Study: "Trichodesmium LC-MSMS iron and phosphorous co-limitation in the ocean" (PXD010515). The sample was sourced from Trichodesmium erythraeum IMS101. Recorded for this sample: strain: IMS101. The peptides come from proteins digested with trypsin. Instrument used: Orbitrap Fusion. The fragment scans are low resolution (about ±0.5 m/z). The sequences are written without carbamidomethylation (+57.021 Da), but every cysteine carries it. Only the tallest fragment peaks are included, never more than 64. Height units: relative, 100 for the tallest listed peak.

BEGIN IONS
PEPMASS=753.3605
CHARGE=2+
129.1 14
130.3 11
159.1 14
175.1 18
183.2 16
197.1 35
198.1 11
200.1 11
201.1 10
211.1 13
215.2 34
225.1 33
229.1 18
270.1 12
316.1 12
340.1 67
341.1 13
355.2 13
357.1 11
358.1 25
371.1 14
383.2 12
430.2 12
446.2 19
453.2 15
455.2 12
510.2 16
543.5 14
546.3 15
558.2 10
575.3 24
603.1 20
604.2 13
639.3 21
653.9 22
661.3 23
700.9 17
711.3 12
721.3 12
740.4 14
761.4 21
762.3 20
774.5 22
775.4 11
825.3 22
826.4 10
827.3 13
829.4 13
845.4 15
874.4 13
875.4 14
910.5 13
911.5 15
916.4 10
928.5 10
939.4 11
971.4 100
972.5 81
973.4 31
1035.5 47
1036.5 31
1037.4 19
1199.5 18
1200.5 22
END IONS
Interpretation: EIDLPLWEGMM(+15.99)R
Assignment confidence: 0.55
Competing matches: EIDLPLWEGM(+15.99)MR, probability 0.45
Protein: Phosphoglycerate mutase (Tery_2181, Q113B2)
Protein positions: 86-97
Measured neutral mass: 1504.706 Da
Fragment annotation, taking the likeliest candidate: 159.1 is immonium W, 175.1 is y1, 215.2 is a2, 225.1 is b2-H2O, 340.1 is b3-H2O, 358.1 is b3, 453.2 is y3, 510.2 is y4, 639.3 is y5, 825.3 is y6, 826.4 is y6 M+1, 1035.5 is y8, 1036.5 is y8 M+1